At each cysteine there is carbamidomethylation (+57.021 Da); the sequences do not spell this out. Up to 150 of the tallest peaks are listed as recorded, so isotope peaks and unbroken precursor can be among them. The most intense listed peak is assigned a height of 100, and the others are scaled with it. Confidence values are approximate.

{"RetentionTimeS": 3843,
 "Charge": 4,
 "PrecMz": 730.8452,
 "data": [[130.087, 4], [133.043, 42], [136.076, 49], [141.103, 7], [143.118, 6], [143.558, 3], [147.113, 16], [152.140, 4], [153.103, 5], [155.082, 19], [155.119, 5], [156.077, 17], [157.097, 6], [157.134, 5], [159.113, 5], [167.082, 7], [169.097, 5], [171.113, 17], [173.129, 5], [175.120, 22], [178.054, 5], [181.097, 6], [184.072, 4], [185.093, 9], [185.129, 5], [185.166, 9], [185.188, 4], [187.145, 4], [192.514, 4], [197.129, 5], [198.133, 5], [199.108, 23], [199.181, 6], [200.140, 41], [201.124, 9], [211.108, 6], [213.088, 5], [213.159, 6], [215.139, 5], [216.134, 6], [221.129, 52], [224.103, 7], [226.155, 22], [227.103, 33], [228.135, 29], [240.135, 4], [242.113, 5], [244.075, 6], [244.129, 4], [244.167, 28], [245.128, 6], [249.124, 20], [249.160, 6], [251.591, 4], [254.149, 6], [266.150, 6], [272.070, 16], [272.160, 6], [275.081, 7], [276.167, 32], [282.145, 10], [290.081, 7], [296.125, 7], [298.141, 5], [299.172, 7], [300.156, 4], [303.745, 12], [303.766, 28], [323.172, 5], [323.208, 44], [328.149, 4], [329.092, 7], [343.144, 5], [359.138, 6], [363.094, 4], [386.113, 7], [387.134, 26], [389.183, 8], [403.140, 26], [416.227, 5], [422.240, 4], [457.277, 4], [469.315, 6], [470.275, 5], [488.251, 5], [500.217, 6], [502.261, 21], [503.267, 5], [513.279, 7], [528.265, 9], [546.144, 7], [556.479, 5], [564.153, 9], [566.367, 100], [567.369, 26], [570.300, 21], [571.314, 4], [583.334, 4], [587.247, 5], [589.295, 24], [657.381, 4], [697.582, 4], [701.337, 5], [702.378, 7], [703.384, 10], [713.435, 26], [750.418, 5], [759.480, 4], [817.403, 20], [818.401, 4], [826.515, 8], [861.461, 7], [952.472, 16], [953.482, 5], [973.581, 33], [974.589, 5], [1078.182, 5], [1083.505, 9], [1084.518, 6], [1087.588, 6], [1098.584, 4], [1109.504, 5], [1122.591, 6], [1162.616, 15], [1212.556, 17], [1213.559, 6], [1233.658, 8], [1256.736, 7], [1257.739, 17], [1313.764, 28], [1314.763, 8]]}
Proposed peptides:
1. ECGGCPTCPECLSVGPSVFIFPPKPK, 0.90
Chemical formula: C128H198N32O38S4 | Theoretical neutral mass: 2919.3428 Da | Precursor error: +3.1 ppm | Share of listed intensity explained: 35% | Bond coverage: 11 of 25 | Measured neutral mass: 2919.352 Da | Order taken from the database: E1-C2, G3-C5, P6-V14, P16-V18, P23-K24
Assignments: 147.113 (y1 +K), 244.167 (y2 +P), 469.315 (y4 +PK), 566.367 (y5 +P), 713.435 (y6 +F), 826.515 (y7 +I), 973.581 (y8 +F), 1256.736 (y11 +PSV), 1313.764 (y12 +G), 657.381 (y12++), 290.081 (b2 +EC), 564.153 (b5 +GGC), 130.087 (y1-NH3), 226.155 (y2-H2O), 272.070 (b2-H2O), 329.092 (b3-H2O), 386.113 (b4-H2O), 546.144 (b5-H2O), 224.103 (internal GPS-H2O), 242.113 (internal GPS), 244.129 (internal SVG), 254.149 (internal VGP), 275.081 (internal CGG), 323.208 (internal PPK), 359.138 (internal CPT), 387.134 (internal CPE), 470.275 (internal FPPK), 500.217 (internal PECL), 587.247 (internal PECLS), 133.043 (imm. C(cam)), 567.369 (y5 isotope), 974.589 (y8 isotope), 1314.763 (y12 isotope)
Probably co-isolated: LASLPTTLDPAEYDISPETR, charge 3, m/z 730.37; its peaks: 175.120 (y1), 185.129 (b2), 272.160 (b3), 276.167 (y2), 502.261 (y4), 589.295 (y5), 702.378 (y6), 817.403 (y7), 1109.504 (y9)

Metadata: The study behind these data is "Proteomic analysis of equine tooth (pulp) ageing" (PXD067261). The sample was prepared from Equus caballus. Sample details: material: dental pulp of cheek tooth; extract: guanidine hydrochloride extract. Proteolytic enzyme: trypsin. MS/MS acquired on Q Exactive HF.